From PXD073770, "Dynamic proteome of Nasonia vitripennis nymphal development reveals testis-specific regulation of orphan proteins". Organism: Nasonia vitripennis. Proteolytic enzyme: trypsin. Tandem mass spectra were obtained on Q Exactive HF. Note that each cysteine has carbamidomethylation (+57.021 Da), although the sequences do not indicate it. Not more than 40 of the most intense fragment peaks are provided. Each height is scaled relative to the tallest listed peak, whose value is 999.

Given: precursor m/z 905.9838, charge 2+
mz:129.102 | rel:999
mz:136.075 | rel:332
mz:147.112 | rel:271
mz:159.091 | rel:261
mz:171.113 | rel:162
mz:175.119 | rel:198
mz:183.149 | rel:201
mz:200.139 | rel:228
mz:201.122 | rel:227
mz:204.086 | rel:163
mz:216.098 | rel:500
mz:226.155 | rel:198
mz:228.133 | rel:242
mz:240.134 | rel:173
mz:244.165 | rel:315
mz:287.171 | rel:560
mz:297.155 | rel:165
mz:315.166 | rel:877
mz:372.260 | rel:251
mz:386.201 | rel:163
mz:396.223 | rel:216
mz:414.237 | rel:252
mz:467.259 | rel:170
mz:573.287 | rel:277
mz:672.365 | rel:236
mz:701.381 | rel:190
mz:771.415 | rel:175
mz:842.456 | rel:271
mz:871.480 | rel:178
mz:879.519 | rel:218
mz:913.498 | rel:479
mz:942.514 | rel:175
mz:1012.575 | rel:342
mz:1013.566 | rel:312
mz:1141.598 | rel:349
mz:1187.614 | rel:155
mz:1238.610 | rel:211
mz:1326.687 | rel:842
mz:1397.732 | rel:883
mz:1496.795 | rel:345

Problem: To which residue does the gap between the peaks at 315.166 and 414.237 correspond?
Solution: The gap comes to 99.071. The residue that fits is valine (V), residue mass 99.068.

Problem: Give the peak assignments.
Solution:
mz,ion
129.10,y1-H2O
1397.73,y14
315.17,b4
1326.69,y13
287.17,a4
216.10,b3
913.50,y9
1141.60,y11
1496.80,y15
1012.58,y10
244.17,y2
573.29,y5
147.11,y1
842.46,y8
414.24,b5
228.13,internal AGV
396.22,b5-H2O
226.16,y2-H2O
467.26,b6-H2O
297.16,b4-H2O
171.11,internal VA

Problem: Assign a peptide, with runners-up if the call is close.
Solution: SAGVVAGQEVAAVVAEEPK - secure